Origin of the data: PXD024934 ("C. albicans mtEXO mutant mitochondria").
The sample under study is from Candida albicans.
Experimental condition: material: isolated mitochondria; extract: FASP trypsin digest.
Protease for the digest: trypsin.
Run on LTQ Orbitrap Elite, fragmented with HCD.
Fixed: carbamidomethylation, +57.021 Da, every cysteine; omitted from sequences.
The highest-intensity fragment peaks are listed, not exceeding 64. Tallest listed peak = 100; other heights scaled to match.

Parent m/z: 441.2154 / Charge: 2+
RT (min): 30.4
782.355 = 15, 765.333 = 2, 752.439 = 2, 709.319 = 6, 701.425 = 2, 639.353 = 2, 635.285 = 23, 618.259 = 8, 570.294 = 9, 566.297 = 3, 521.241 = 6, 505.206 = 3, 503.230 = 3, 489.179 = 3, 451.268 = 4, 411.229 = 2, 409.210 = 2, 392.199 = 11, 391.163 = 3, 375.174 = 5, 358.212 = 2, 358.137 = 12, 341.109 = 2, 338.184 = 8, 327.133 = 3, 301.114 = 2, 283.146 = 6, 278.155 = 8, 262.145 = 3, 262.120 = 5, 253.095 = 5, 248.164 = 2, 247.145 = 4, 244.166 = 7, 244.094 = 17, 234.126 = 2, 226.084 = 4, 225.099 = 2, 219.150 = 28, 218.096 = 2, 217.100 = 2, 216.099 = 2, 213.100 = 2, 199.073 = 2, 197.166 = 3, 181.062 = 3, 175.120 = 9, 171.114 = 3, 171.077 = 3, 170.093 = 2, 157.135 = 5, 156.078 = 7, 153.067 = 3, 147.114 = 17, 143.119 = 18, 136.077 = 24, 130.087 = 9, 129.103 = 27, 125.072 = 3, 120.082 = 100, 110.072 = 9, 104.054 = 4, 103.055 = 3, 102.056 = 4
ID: VFNENMK (99%)
Modified residues: none; Error: +5.6 ppm; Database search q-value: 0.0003; From protein: Malate synthase (MLS1, Q5APD2); Organism: Candida albicans; Precursor neutral mass: 880.416 Da; Order not shown by the fragments: none
Interpreted peaks:
- y1, 147.114
- y2, 278.155
- y3, 392.199
- y4, 521.241
- y5, 635.285
- y6, 782.355
- b2, 247.145
- y1-H2O, 129.103
- y1-NH3, 130.087
- y3-NH3, 375.174
- y4-H2O, 503.230
- y5-NH3, 618.259
- y6-NH3, 765.333
- a2, 219.150
- int NE-CO, 216.099
- int NE-H2O, 226.084
- int FN-CO, 234.126
- int NE, 244.094
- int FN, 262.120
- int NEN, 358.137
- int FNE, 391.163
- int NENM, 489.179
- int FNEN, 505.206
- imm. E, 102.056
- imm. M, 104.054
- imm. F, 120.082